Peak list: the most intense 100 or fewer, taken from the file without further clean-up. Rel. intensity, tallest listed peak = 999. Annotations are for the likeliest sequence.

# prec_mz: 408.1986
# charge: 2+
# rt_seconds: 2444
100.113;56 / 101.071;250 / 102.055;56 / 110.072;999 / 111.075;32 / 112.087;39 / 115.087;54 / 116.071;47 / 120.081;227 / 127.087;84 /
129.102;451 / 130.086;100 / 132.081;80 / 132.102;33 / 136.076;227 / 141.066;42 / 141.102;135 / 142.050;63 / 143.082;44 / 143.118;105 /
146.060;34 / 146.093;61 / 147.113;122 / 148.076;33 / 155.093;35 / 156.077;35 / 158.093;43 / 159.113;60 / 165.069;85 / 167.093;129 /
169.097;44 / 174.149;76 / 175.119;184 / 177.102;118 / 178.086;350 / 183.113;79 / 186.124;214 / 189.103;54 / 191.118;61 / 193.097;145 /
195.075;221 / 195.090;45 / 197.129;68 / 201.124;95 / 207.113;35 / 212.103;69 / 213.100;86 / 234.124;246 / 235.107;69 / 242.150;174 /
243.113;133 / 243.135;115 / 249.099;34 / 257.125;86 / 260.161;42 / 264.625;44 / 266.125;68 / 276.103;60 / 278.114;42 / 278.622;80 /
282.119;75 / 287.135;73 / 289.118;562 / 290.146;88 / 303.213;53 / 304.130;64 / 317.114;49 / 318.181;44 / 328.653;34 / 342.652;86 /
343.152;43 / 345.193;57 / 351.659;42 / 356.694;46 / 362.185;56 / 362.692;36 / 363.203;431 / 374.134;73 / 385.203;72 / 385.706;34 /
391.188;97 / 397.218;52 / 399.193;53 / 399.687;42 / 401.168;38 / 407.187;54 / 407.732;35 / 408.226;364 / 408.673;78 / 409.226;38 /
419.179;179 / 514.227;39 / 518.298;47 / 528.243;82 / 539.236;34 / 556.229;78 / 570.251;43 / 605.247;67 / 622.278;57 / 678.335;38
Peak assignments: Imm-H = 110.072 | Imm-Q = 101.071 | b4 = 419.179 | y2-H2O = 242.150 | a2 = 167.093 | y2-NH3 = 243.135 | b6^2 = 342.652 | a5 = 528.243 | b5^2 = 278.622 | b5 = 556.229 | b3 = 282.119 | p-H2O^2 = 399.193 | y3 = 397.218 | b2 = 195.090 | b6^2 iso1 = 343.152 | y2 = 260.161 | p-NH3^2 = 399.687 | b4-H2O = 401.168 | y6 = 678.335 | y1 = 132.102 | Imm-H iso1 = 111.075
Ranking:
1. HGSHHQL (75%)
Measured neutral mass: 814.383 Da

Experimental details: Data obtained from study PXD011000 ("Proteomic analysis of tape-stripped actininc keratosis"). Sample organism: Homo sapiens. The sample: material: skin stratum corneum (tape strip); clinical group: actinic keratosis lesion. Digestion enzyme: trypsin. Instrument: Q Exactive (fragmentation by HCD).